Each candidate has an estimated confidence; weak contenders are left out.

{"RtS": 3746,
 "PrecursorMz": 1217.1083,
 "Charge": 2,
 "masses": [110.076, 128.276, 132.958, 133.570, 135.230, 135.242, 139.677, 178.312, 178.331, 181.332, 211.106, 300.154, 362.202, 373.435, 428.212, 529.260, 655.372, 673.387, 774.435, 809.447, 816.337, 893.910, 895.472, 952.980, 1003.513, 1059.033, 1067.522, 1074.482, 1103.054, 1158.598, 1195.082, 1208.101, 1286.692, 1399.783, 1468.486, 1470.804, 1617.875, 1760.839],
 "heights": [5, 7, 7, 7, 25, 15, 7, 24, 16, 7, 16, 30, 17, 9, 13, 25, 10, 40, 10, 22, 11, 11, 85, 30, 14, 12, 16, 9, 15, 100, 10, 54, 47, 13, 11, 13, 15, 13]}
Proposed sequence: [Acetyl]-SVAQTDGDFAIKPESATPTLNTK
Assignment confidence: high
Formula: C105H169N27O39
Theoretical neutral mass: 2432.2071 Da
Cleavages seen: 13 of 22
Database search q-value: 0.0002
Measured neutral mass: 2432.202 Da
Assigned peaks: 211.106: b2-H2O, 300.154: b3, 362.202: y3, 428.212: b4, 529.260: b5, 655.372: y6-H2O, 673.387: y6, 774.435: y7, 809.447: y15++, 816.337: b8, 895.472: y17++, 952.980: y18++, 1003.513: y19++, 1059.033: y20-NH3++, 1067.522: y20++, 1103.054: y21++, 1158.598: y11, 1208.101: precursor-H2O++, 1286.692: y12, 1399.783: y13, 1470.804: y14, 1617.875: y15, 1760.839: b17

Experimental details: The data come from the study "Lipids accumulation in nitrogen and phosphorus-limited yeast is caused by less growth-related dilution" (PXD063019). The study's record names Yarrowia lipolytica and Rhodotorula toruloides. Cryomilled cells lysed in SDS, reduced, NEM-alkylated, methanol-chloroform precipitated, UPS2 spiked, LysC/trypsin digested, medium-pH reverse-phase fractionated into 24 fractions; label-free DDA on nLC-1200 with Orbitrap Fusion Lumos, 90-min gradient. Experimental condition: strain: IFO0880; material: cells; method: label-free data-dependent acquisition, Orbitrap Fusion Lumos. Digestion protease: trypsin. Method used for fragmentation: HCD.